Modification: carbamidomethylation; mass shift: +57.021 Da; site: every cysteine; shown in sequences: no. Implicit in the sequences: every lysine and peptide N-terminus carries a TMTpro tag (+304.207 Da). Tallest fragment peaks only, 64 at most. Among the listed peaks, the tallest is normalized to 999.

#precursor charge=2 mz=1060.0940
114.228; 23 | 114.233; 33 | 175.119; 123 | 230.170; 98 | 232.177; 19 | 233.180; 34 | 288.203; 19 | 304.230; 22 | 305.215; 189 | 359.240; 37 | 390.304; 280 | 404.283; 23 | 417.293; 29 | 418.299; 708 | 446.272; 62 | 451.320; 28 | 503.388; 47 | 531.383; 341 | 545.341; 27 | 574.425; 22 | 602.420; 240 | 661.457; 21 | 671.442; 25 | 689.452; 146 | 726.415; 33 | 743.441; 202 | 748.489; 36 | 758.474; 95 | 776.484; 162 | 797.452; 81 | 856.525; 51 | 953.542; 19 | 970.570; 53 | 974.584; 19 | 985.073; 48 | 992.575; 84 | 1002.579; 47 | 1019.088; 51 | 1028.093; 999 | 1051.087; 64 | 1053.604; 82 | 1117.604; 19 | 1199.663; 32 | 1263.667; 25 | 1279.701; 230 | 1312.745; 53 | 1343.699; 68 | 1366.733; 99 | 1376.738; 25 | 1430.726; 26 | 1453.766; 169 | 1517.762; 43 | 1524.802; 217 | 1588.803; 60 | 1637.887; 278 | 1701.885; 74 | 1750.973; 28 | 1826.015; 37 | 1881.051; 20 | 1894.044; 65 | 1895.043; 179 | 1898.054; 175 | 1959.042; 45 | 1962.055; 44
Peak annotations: 175.119 [y1] | 288.203 [y2] | 305.215 [intact tag] | 359.240 [y3] | 390.304 [a1] | 418.299 [b1] | 446.272 [y4] | 503.388 [a2] | 531.383 [b2] | 545.341 [y5] | 574.425 [a3] | 602.420 [b3] | 661.457 [a4] | 671.442 [b4-H2O] | 689.452 [b4] | 726.415 [y7-NH3] | 743.441 [y7] | 748.489 [a5] | 758.474 [b5-H2O] | 776.484 [b5] | 856.525 [y8] | 953.542 [y9-NH3] | 970.570 [y9] | 974.584 [a7] | 1002.579 [b7] | 1028.093 [prec-CH4SO++] | 1051.087 [prec-H2O++] | 1053.604 [y10-CH4SO] | 1117.604 [y10] | 1199.663 [b9-CH4SO] | 1263.667 [b9] | 1279.701 [y12-CH4SO] | 1312.745 [b10-CH4SO] | 1343.699 [y12] | 1366.733 [y13-CH4SO] | 1376.738 [b10] | 1430.726 [y13] | 1453.766 [y14-CH4SO] | 1517.762 [y14] | 1524.802 [y15-CH4SO] | 1588.803 [y15] | 1637.887 [y16-CH4SO] | 1701.885 [y16]
Possible identities:
  IIASSPEM[Oxidation]NLPTVSALR (confidence 99%)
Modified residues: oxidation on M8; Formula: C86[13C]7H160N22[15N]2O29S; Precursor mass error: +2.6 ppm; Share of listed intensity explained: 83%; Backbone bonds with an ion: 14 of 16

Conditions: Sample conditions: organism: Homo sapiens; influenza A virus; strain: A549; material: cells; fraction: F13. Enzyme: trypsin. Tandem mass spectra were obtained by HCD.